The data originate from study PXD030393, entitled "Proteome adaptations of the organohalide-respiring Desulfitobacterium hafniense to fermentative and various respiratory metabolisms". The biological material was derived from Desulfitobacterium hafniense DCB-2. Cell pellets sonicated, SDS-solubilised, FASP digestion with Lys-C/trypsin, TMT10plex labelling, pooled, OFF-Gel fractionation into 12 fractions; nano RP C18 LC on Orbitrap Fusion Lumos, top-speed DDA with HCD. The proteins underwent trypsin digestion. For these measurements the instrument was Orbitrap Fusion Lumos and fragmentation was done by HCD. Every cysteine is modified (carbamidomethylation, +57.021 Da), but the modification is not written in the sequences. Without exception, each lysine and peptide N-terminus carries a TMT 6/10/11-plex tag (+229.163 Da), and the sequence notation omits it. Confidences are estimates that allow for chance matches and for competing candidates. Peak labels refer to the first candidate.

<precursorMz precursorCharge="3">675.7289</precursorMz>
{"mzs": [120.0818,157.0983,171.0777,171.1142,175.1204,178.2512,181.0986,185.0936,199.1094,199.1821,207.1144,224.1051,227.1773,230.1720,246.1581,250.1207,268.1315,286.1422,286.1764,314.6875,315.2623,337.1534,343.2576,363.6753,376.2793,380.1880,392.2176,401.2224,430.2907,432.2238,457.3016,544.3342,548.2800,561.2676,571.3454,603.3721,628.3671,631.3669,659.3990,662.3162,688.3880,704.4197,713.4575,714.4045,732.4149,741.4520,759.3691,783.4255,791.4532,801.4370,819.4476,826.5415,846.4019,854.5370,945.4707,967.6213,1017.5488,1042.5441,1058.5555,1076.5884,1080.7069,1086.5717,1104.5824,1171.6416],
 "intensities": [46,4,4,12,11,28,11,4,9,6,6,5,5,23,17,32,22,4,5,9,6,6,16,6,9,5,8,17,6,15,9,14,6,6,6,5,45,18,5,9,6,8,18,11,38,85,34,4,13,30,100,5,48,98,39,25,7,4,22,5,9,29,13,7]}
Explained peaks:
175.12: y1
246.16: y2
432.22: y4
561.27: y5
662.32: y6
759.37: y7
380.19: y7 2+
846.40: y8
945.47: y9
1058.56: y10
1171.64: y11
343.26: b1
457.30: b2
571.35: b3
628.37: b4
741.45: b5
854.54: b6
967.62: b7
1080.71: b8
315.26: a1
713.46: a5
826.54: a6
157.10: internal-SP-CO
171.11: internal-GL
181.10: internal-PT-H2O
185.09: internal-SP
199.11: internal-PT
199.18: internal-LL-CO
227.18: internal-LL
268.13: internal-SPT-H2O
286.14: internal-SPT
230.17: tag ion
Peptide call: LNNGLLILVSPTEGEAR, firm, 99%
Molecular formula: C86[13C]4H154N23[15N]O28
Calculated monoisotopic mass: 2024.1469 Da
Mass error: +8.9 ppm
Matched intensity: 56%
Bond coverage: 15 of 16
Stretches of unproven order: G14-E15